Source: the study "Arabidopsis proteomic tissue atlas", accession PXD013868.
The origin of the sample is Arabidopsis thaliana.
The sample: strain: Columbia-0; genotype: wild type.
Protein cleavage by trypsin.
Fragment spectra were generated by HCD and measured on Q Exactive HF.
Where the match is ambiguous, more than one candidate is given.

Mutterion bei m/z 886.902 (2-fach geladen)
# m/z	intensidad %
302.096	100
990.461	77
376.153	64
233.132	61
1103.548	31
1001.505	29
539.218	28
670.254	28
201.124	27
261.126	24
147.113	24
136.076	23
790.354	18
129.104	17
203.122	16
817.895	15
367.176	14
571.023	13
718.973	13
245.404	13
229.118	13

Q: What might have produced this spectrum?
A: M(+15.99)IDYMISINDNHYK (99%)

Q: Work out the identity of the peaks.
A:
129.104 → y1-H2O
136.076 → Y immonium
147.113 → y1
201.124 → int IS
229.118 → int ID
233.132 → a2
261.126 → b2
376.153 → b3
539.218 → b4
670.254 → b5
790.354 → y6
990.461 → y8
1103.548 → y9

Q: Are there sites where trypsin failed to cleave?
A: It has none.